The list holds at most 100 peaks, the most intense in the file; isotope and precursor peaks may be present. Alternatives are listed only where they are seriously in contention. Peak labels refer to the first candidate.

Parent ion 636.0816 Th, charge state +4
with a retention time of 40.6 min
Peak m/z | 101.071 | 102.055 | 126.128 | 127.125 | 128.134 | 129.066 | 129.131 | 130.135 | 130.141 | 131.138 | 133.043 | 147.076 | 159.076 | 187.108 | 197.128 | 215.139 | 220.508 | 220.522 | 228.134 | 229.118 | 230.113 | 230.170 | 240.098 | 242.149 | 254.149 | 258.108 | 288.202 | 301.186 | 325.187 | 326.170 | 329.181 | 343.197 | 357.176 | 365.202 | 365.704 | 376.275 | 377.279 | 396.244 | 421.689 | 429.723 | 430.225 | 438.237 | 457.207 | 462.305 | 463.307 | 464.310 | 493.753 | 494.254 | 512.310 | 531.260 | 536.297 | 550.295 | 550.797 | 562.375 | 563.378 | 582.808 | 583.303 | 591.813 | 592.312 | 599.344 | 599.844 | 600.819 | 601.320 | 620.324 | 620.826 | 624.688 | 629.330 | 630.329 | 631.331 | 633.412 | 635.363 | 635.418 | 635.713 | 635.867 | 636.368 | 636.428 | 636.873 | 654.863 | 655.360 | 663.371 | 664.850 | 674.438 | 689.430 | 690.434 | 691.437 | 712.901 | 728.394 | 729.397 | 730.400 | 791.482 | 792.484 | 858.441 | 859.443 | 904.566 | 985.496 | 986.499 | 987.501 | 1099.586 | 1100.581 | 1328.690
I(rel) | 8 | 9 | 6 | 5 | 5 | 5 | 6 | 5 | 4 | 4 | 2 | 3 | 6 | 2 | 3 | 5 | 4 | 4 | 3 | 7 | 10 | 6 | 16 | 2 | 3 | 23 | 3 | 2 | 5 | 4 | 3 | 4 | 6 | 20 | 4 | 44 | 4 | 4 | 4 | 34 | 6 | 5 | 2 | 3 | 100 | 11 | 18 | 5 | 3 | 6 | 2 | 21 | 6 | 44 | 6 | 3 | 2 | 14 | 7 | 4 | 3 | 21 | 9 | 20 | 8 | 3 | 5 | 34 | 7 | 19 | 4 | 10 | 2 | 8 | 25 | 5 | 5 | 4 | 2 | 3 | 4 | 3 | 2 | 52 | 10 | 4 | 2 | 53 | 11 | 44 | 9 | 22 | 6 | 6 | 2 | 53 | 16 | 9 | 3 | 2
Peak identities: 376.28 [y1 +K[TMT6plex]], 674.44 [y4 +ANI], 599.34 [y9++], 663.37 [y10++ +Q], 712.90 [y11++ +V], 654.86 [y10-NH3++], 101.07 [immonium Q], 102.06 [immonium E], 133.04 [immonium C(cam)], 230.17 [whole tag], 126.13 [reporter ion], 127.13 [reporter ion], 128.13 [reporter ion], 129.13 [reporter ion], 130.14 [reporter ion], 130.14 [reporter ion], 131.14 [reporter ion], 377.28 [y1 isotope], 599.84 [y9++ isotope], 655.36 [y10-NH3++ isotope]
Sequence: M[Oxidation]PADTLQC[Carbamidomethyl]ALVQAEVSHANIK[TMT6plex]
Certainty: 90%
Mass error: +1.7 ppm; Backbone bonds with an ion: 5 of 20; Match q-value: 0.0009; Order not shown by the fragments: M1-L10, A13-H17, A18-I20

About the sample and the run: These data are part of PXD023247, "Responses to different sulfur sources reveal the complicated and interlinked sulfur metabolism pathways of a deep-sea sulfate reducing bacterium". The sample is from Oceanidesulfovibrio marinus. Experimental condition: run type: fraction series; strain: CS1; material: cells. Digestion protease: trypsin. Peptides were fragmented with HCD and the spectra were recorded on Q Exactive Plus.